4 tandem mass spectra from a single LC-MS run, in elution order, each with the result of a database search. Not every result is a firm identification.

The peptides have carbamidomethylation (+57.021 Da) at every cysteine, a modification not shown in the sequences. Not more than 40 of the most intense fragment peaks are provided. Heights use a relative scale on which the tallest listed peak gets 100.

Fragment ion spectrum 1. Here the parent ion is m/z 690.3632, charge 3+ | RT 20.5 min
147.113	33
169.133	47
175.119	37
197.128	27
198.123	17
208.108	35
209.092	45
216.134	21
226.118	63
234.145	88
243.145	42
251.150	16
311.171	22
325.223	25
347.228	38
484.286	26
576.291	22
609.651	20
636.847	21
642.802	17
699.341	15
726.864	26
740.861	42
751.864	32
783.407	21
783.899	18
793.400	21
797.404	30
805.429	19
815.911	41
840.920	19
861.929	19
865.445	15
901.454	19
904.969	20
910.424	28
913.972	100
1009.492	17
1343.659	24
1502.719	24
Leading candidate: no confident match
Measured neutral mass: 2068.068 Da

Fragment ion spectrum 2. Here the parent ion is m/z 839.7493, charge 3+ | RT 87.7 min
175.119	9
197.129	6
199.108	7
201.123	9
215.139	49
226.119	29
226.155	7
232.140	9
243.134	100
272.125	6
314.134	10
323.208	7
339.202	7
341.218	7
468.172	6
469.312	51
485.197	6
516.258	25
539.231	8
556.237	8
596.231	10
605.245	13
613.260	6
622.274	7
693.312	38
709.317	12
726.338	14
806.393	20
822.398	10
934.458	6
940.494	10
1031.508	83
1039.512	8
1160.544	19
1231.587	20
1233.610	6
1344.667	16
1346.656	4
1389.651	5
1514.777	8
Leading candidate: no reliable match
Measured neutral mass: 2516.226 Da

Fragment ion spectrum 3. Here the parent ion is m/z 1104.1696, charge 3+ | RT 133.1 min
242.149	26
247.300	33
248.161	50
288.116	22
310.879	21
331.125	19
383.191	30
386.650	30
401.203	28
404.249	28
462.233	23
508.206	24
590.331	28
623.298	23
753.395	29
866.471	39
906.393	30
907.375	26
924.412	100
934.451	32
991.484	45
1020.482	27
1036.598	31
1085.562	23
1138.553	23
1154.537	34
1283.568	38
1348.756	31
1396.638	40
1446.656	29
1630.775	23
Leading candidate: [+42.0106]-SGTIFDNFLITNDEAYAEEFGNETWGVTK
Posterior probability: 25%
Other candidates: -
Measured neutral mass: 3309.487 Da
Peak annotations:
242.149	26	n/a
247.300	33	n/a
248.161	50	y2
288.116	22	b3
310.879	21	n/a
331.125	19	internal-TND
383.191	30	b4-H2O
386.650	30	n/a
401.203	28	b4
404.249	28	y4
462.233	23	n/a
508.206	24	n/a
590.331	28	y5
623.298	23	n/a
753.395	29	n/a
866.471	39	n/a
906.393	30	b8-H2O
907.375	26	b8-NH3
924.412	100	b8
934.451	32	n/a
991.484	45	y9
1020.482	27	n/a
1036.598	31	n/a
1085.562	23	n/a
1138.553	23	y10
1154.537	34	n/a
1283.568	38	n/a
1348.756	31	n/a
1396.638	40	y12
1446.656	29	y25-H2O(2+)
1630.775	23	n/a

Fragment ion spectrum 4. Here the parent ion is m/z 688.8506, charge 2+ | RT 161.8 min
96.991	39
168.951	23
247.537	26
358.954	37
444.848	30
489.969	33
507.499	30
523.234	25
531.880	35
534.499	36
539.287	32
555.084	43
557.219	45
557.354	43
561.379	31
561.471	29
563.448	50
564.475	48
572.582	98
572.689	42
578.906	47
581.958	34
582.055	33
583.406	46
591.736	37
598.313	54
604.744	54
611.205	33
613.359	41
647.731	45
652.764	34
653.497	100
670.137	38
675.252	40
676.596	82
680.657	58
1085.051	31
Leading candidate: CRALPALATCSR as its M+1 isotope
Posterior probability: 60%
Other candidates: -
Measured neutral mass: 1375.687 Da (M+1 peak)
Peak annotations:
96.991	39	n/a
168.951	23	n/a
247.537	26	n/a
358.954	37	n/a
444.848	30	n/a
489.969	33	n/a
507.499	30	n/a
523.234	25	y4
531.880	35	n/a
534.499	36	n/a
539.287	32	n/a
555.084	43	n/a
557.219	45	n/a
557.354	43	n/a
561.379	31	n/a
561.471	29	n/a
563.448	50	n/a
564.475	48	n/a
572.582	98	n/a
572.689	42	n/a
578.906	47	n/a
581.958	34	n/a
582.055	33	n/a
583.406	46	n/a
591.736	37	n/a
598.313	54	b5
604.744	54	n/a
611.205	33	n/a
613.359	41	n/a
647.731	45	n/a
652.764	34	n/a
653.497	100	n/a
670.137	38	n/a
675.252	40	n/a
676.596	82	n/a
680.657	58	n/a
1085.051	31	n/a

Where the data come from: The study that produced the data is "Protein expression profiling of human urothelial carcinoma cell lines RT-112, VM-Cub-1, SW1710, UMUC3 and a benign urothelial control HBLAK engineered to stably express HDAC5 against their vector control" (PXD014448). Derived from Homo sapiens. Sample details: strain: HBLAK; material: cultured cells; genotype: empty vector control; health: benign urothelial; medium: CnT-Prime epithelial culture medium. Enzymatic digestion was performed using trypsin. Setup: Q Exactive, HCD.